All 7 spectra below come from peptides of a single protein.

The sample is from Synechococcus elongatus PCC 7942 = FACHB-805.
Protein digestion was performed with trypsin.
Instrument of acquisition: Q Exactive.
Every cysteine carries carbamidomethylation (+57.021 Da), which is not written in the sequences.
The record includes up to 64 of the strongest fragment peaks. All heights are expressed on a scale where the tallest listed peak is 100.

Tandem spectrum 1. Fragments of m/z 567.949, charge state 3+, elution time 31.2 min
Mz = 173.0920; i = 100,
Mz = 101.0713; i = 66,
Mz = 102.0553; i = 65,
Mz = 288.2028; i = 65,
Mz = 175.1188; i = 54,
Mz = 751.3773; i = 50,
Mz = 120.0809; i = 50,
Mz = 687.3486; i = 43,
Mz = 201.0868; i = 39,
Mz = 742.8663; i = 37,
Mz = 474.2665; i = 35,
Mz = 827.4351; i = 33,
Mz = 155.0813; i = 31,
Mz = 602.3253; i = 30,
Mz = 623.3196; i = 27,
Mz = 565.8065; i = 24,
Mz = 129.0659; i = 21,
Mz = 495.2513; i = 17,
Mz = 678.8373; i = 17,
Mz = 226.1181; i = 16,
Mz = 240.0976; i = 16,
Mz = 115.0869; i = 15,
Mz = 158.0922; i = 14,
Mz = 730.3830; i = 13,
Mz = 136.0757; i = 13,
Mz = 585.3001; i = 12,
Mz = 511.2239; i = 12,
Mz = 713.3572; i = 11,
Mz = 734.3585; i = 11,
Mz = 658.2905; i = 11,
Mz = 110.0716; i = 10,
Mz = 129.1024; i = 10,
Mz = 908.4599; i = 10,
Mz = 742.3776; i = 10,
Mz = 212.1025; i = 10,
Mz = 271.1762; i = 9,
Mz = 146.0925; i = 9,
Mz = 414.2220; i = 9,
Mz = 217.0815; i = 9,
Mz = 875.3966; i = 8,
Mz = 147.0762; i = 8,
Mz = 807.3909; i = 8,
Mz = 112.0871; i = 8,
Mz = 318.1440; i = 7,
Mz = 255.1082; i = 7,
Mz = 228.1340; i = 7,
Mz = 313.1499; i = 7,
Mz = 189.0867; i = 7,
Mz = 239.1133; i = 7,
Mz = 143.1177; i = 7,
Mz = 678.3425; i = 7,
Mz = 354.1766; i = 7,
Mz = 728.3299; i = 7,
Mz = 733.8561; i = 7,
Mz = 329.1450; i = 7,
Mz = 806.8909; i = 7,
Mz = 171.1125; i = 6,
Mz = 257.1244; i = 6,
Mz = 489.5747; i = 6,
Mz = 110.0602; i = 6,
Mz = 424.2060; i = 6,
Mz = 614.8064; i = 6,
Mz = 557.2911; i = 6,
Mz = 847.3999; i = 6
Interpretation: AEQQDRFPQQGELR
Assignment confidence: very high
Marked peaks: {"Imm-Q": 101.0713, "Imm-E": 102.0553, "Imm-R-NH3": 112.0871, "Imm-F": 120.0809, "y1-NH3+": 158.0922, "a2+": 173.0920, "y1+": 175.1188, "b2+": 201.0868, "internal-PQ": 226.1181, "internal-QQ": 257.1244, "y2-NH3+": 271.1762, "y2+": 288.2028, "b3+": 329.1450, "internal-PQQ": 354.1766, "y7++": 414.2220, "y4+": 474.2665, "y9-NH3++": 557.2911, "y9++": 565.8065, "y5-NH3+": 585.3001, "y5+": 602.3253, "y10-NH3++": 614.8064, "y10++": 623.3196, "y11-H2O++": 678.3425, "y11-NH3++": 678.8373, "y11++": 687.3486, "y6-NH3+": 713.3572, "b6+": 728.3299, "y6+": 730.3830, "y12-H2O++": 742.3776, "y12-NH3++": 742.8663, "y12++": 751.3773, "y13-H2O++": 806.8909, "y13-NH3++": 807.3909, "y7+": 827.4351, "a7+": 847.3999, "b7+": 875.3966}

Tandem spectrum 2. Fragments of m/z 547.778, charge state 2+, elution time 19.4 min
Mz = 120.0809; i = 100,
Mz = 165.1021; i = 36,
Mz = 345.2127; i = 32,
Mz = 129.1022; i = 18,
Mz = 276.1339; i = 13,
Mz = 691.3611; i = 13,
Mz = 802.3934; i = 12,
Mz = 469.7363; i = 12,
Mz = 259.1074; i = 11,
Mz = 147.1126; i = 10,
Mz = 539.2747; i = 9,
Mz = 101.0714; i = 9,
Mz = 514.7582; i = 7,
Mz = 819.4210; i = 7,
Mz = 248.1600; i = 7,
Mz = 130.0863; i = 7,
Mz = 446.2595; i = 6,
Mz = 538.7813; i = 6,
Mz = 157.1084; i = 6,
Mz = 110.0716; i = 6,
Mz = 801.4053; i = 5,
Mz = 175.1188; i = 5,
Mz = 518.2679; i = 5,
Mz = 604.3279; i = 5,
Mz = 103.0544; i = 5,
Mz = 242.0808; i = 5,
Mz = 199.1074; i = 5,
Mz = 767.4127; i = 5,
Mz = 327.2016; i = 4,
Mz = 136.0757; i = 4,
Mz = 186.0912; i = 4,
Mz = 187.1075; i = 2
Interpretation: FQQSGTTPTK
Assignment confidence: very high
Marked peaks: {"Imm-Q": 101.0714, "Imm-F": 120.0809, "y1-H2O+": 129.1022, "y1-NH3+": 130.0863, "y1+": 147.1126, "internal-TP": 199.1074, "y2+": 248.1600, "b2-NH3+": 259.1074, "b2+": 276.1339, "y3-H2O+": 327.2016, "y3+": 345.2127, "y4+": 446.2595, "y6+": 604.3279, "y7+": 691.3611, "y8-H2O+": 801.4053, "y8-NH3+": 802.3934, "y8+": 819.4210}

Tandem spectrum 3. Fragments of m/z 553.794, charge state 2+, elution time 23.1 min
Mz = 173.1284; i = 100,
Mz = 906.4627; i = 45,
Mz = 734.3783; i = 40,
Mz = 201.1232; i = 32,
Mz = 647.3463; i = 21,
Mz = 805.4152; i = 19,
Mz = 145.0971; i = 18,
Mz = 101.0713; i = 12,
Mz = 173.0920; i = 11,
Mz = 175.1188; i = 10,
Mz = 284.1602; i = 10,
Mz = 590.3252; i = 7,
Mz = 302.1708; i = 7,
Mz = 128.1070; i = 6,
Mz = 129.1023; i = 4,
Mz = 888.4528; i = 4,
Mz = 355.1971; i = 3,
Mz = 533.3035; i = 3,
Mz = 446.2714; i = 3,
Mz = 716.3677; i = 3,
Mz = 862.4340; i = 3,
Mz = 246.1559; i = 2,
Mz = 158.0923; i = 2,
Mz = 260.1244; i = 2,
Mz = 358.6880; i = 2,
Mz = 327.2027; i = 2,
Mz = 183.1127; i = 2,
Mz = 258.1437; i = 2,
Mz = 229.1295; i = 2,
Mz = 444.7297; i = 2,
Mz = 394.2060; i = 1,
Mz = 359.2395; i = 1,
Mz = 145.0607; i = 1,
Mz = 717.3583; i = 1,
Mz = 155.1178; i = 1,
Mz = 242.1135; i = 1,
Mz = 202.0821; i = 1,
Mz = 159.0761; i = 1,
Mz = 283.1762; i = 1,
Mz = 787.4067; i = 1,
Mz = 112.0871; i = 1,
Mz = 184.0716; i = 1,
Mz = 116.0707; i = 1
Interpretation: TVTASGGSSLAR
Assignment confidence: very high
Marked peaks: {"Imm-R-NH3": 112.0871, "internal-SG": 145.0607, "internal-TA-CO": 145.0971, "y1-NH3+": 158.0923, "internal-AS": 159.0761, "internal-TA": 173.0920, "a2+": 173.1284, "y1+": 175.1188, "b2-H2O+": 183.1127, "internal-SGG-H2O": 184.0716, "b2+": 201.1232, "internal-SGG": 202.0821, "y2-NH3+": 229.1295, "internal-TAS-H2O": 242.1135, "y2+": 246.1559, "internal-TAS": 260.1244, "b3-H2O+": 284.1602, "b3+": 302.1708, "b4-H2O+": 355.1971, "y8-H2O++": 358.6880, "y3+": 359.2395, "y9-H2O++": 394.2060, "y10-H2O++": 444.7297, "y4+": 446.2714, "y5+": 533.3035, "y6+": 590.3252, "y7+": 647.3463, "y8-H2O+": 716.3677, "y8-NH3+": 717.3583, "y8+": 734.3783, "y9-H2O+": 787.4067, "y9+": 805.4152, "y10-H2O+": 888.4528, "y10+": 906.4627}

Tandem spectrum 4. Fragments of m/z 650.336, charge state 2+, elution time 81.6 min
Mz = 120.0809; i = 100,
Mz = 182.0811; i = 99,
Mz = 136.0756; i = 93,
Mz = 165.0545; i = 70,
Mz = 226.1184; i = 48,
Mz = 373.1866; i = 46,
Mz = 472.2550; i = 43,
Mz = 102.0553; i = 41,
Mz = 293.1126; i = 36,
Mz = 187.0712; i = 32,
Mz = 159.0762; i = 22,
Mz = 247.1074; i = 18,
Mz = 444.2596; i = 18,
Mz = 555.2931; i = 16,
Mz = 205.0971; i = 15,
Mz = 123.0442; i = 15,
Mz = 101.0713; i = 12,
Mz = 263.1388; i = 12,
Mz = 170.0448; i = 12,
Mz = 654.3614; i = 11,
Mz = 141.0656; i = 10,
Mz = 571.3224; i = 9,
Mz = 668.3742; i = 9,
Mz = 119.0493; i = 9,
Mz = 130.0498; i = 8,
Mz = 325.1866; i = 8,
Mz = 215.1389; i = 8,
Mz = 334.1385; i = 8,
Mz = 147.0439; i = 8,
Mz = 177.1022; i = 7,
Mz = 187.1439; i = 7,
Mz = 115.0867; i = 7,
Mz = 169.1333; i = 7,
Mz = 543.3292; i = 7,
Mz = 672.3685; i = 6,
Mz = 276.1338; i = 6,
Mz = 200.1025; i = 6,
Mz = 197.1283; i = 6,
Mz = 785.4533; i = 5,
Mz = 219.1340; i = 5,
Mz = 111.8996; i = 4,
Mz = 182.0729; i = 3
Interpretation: VPQFVTLFGEY
Assignment confidence: very high
Marked peaks: {"Imm-Q": 101.0713, "Imm-E": 102.0553, "Imm-F": 120.0809, "Imm-Y": 136.0756, "internal-GE-CO": 159.0762, "a2+": 169.1333, "internal-FG-CO": 177.1022, "y1+": 182.0811, "internal-GE": 187.0712, "internal-TL-CO": 187.1439, "b2+": 197.1283, "internal-FG": 205.0971, "internal-TL": 215.1389, "internal-PQ": 226.1184, "internal-QF": 276.1338, "y2-H2O+": 293.1126, "b3+": 325.1866, "internal-FGE": 334.1385, "internal-PQF": 373.1866, "a4+": 444.2596, "b4+": 472.2550, "a5+": 543.3292, "b5+": 571.3224, "b6-H2O+": 654.3614, "b6+": 672.3685, "b7+": 785.4533}

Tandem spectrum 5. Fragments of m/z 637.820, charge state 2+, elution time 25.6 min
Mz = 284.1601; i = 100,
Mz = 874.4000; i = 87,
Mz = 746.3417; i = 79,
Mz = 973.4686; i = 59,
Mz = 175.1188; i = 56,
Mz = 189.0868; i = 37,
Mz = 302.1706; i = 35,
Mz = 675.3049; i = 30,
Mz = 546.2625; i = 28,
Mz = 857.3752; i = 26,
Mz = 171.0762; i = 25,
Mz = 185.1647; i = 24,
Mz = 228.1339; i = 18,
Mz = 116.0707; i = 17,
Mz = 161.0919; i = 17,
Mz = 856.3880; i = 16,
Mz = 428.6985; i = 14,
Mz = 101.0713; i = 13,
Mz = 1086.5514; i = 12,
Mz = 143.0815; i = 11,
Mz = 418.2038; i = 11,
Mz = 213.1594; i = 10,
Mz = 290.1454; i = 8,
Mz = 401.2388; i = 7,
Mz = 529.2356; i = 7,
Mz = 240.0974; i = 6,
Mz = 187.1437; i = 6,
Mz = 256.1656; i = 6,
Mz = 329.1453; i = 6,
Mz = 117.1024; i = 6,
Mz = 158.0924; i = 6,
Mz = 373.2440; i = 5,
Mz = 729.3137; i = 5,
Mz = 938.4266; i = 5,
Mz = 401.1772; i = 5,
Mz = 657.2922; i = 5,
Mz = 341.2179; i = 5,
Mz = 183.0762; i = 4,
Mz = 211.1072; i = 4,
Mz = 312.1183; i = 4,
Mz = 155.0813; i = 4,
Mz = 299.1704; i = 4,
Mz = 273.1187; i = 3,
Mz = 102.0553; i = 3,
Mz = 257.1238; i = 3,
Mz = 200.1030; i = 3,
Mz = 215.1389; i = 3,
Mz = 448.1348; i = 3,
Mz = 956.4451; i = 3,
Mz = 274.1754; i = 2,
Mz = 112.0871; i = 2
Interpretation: STIVQAEQQDR
Assignment confidence: very high
Marked peaks: {"Imm-Q": 101.0713, "Imm-E": 102.0553, "Imm-R-NH3": 112.0871, "y1-NH3+": 158.0924, "a2+": 161.0919, "b2-H2O+": 171.0762, "y1+": 175.1188, "internal-IV-CO": 185.1647, "internal-TI-CO": 187.1437, "b2+": 189.0868, "internal-QA": 200.1030, "internal-IV": 213.1594, "internal-TI": 215.1389, "internal-VQ": 228.1339, "internal-QQ": 257.1238, "y2-NH3+": 273.1187, "a3+": 274.1754, "b3-H2O+": 284.1601, "y2+": 290.1454, "internal-VQA": 299.1704, "b3+": 302.1706, "internal-QAE": 329.1453, "internal-IVQ": 341.2179, "a4+": 373.2440, "y3-NH3+": 401.1772, "b4+": 401.2388, "y3+": 418.2038, "y7-H2O++": 428.6985, "y4-NH3+": 529.2356, "y4+": 546.2625, "y5-H2O+": 657.2922, "y5+": 675.3049, "y6-NH3+": 729.3137, "y6+": 746.3417, "y7-H2O+": 856.3880, "y7-NH3+": 857.3752, "y7+": 874.4000, "y8-NH3+": 956.4451, "y8+": 973.4686, "y9+": 1086.5514}

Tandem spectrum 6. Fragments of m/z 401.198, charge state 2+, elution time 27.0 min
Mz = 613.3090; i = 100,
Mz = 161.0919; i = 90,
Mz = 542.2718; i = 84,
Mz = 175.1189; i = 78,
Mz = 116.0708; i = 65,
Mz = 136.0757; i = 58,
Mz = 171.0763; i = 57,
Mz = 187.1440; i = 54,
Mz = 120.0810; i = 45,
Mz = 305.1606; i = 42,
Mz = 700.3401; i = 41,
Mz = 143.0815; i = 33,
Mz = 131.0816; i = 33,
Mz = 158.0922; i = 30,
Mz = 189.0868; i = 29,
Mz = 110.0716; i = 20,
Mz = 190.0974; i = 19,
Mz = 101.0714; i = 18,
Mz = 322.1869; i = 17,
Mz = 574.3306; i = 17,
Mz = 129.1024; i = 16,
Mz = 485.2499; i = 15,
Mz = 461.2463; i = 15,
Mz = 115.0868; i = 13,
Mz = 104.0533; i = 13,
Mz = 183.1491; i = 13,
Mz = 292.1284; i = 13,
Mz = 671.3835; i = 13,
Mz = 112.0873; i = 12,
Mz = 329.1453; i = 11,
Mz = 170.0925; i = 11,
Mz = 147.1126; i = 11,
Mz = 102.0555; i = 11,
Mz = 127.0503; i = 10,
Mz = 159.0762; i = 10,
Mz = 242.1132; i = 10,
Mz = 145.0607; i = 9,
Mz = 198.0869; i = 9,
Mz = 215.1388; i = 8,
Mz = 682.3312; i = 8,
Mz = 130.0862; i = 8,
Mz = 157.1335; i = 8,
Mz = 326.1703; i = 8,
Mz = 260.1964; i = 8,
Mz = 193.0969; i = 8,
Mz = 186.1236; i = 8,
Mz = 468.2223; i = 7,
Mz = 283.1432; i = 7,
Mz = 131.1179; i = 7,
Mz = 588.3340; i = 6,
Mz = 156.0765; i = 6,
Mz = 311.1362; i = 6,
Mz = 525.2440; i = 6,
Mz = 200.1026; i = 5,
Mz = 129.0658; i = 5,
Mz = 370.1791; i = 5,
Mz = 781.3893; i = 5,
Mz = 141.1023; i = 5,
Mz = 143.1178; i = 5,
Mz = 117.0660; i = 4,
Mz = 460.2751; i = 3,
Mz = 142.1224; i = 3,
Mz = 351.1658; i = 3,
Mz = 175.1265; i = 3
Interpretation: TSAGYFR
Assignment confidence: very high
Marked peaks: {"internal-AG-CO": 101.0714, "Imm-R-NH3": 112.0873, "Imm-F": 120.0810, "internal-AG": 129.0658, "internal-SA-CO": 131.0816, "Imm-Y": 136.0757, "y1-NH3+": 158.0922, "internal-SA": 159.0762, "a2+": 161.0919, "b2-H2O+": 171.0763, "y1+": 175.1189, "b2+": 189.0868, "b3-H2O+": 242.1132, "internal-YF-CO": 283.1432, "internal-AGY": 292.1284, "y2-NH3+": 305.1606, "internal-YF": 311.1362, "y2+": 322.1869, "y3-NH3+": 468.2223, "y3+": 485.2499, "y4-NH3+": 525.2440, "y4+": 542.2718, "y5+": 613.3090, "y6-H2O+": 682.3312, "y6+": 700.3401}

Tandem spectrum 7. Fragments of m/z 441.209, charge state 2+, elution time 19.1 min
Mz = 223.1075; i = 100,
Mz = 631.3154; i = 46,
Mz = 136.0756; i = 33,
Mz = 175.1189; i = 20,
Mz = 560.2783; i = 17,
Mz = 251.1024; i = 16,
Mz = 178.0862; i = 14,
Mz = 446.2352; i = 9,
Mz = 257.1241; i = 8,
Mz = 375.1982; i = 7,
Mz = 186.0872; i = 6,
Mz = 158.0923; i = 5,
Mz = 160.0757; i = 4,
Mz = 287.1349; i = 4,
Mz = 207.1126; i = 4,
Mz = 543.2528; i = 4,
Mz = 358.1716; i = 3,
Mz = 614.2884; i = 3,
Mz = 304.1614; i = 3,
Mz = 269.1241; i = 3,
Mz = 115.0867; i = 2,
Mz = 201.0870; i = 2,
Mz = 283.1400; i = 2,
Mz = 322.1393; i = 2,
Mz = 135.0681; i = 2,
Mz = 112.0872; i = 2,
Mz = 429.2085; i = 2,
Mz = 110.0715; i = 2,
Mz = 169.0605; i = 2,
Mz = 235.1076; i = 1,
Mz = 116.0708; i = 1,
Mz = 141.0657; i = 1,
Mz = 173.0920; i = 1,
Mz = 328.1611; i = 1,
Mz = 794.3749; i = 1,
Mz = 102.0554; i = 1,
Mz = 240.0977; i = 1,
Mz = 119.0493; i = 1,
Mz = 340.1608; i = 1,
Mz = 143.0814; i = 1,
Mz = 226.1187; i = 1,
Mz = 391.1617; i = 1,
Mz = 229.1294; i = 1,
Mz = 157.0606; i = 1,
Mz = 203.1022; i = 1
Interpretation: SYANAAER
Assignment confidence: very high
Marked peaks: {"Imm-E": 102.0554, "Imm-R-NH3": 112.0872, "internal-AA-CO": 115.0867, "Imm-Y": 136.0756, "internal-AA": 143.0814, "y1-NH3+": 158.0923, "internal-AE-CO": 173.0920, "y1+": 175.1189, "internal-AN": 186.0872, "internal-AE": 201.0870, "internal-YA-CO": 207.1126, "a2+": 223.1075, "internal-YA": 235.1076, "b2+": 251.1024, "internal-ANA": 257.1241, "y2-NH3+": 287.1349, "y2+": 304.1614, "b3+": 322.1393, "internal-ANAA": 328.1611, "y3-NH3+": 358.1716, "y3+": 375.1982, "y4-NH3+": 429.2085, "y4+": 446.2352, "y5-NH3+": 543.2528, "y5+": 560.2783, "y6-NH3+": 614.2884, "y6+": 631.3154, "y7+": 794.3749}

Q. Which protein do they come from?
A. Phycobiliprotein ApcE (apcE, P28035, Synechococcus sp.).

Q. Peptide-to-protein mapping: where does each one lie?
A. TVTASGGSSLAR (2-13), STIVQAEQQDR (23-33), AEQQDRFPQQGELR (28-41), TSAGYFR (211-217), SYANAAER (262-269), VPQFVTLFGEY (433-443), FQQSGTTPTK (505-514).

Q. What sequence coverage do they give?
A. The protein has 705 residues and they cover 67 of them (10%).